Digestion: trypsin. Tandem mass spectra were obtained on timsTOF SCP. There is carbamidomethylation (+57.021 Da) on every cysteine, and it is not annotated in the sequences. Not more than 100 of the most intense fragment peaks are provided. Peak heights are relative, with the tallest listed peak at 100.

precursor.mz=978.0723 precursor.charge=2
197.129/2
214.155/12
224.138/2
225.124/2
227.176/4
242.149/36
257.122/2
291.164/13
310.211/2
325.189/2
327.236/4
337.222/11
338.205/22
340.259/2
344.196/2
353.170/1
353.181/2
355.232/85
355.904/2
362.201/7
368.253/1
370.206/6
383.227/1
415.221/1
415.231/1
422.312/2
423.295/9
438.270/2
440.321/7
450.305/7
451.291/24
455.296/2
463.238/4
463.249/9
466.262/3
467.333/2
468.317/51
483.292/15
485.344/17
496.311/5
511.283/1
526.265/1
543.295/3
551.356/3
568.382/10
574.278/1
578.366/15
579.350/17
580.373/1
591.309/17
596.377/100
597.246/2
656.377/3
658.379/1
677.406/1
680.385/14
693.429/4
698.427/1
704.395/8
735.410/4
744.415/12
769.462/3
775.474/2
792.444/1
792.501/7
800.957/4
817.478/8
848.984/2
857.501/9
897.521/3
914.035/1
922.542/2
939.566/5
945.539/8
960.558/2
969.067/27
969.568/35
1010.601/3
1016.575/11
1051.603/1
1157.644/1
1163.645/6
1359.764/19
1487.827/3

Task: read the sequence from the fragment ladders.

The precursor's neutral mass is 1954.130 Da, given m/z 978.0723 and charge 2+.

The y-ion series, read from the C-terminus, with a start of 19.018 (water plus a proton):
y? 291.164: +272.146 = a stretch of undetermined residues
y? 362.201: +71.037 = A
y? 463.249: +101.048 = T
y? 591.309: +128.060 = Q
y? 704.395: +113.086 = L/I
y? 817.478: +113.083 = L/I
y? 945.539: +128.061 = Q
y? 1016.575: +71.036 = A
y? 1163.645: +147.070 = F
y? 1359.764: +196.119 = maybe P + V; order not shown
y? 1487.827: +128.063 = Q
How far from the last y ion to MH+? 467.31 = a stretch of undetermined residues

Here is the b series, read from the N-terminus and starting from a proton (1.007):
b2 242.149: +241.142 = maybe L/I + Q; order not shown
b3 355.232: +113.083 = L/I
b4 468.317: +113.085 = L/I
b5 596.377: +128.060 = Q
b6 693.429: +97.052 = P
b7 792.501: +99.072 = V
b8 939.566: +147.065 = F
b9 1010.601: +71.035 = A

Putting the steps together: [gap 241.142]LLQPVFAQLLQTA[gap 272.146]. This is not a full sequence. Mass does not tell L from I, so L stands for either.

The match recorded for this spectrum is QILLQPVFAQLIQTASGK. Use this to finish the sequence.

241.142 = QI (calculated 241.143)
272.146 = SGK (calculated 272.148)
Whole peptide: calculated 1954.125 Da, measured 1954.130.

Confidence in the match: 0.99
What each peak is: int PV 197.129; a2 214.155; b2-H2O 224.138; b2-NH3 225.124; int IL 227.176; b2 242.149; y3 291.164; int QPV 325.189; a3 327.236; b3-H2O 337.222; b3-NH3 338.205; int ILL 340.259; y4-H2O 344.196; b3 355.232; y4 362.201; int PVFA 415.231; int LQPV 438.270; a4 440.321; b4-H2O 450.305; b4-NH3 451.291; y5 463.249; b4 468.317; int QLIQ 483.292; int PVFAQ 543.295; a5 568.382; y6-NH3 574.278; b5-H2O 578.366; b5-NH3 579.350; y6 591.309; b5 596.377; int PVFAQL 656.377; y13^2 680.385; b6 693.429; y7 704.395; y14-H2O^2 735.410; y14^2 744.415; b7-NH3 775.474; y15-NH3^2 792.444; b7 792.501; y15^2 800.957; y8 817.478; y16-NH3^2 848.984; y16^2 857.501; y17^2 914.035; b8-NH3 922.542; b8 939.566; y9 945.539; precursor-H2O^2 969.067; precursor-NH3^2 969.568; b9 1010.601; y10 1016.575; y11 1163.645; y13 1359.764; y14 1487.827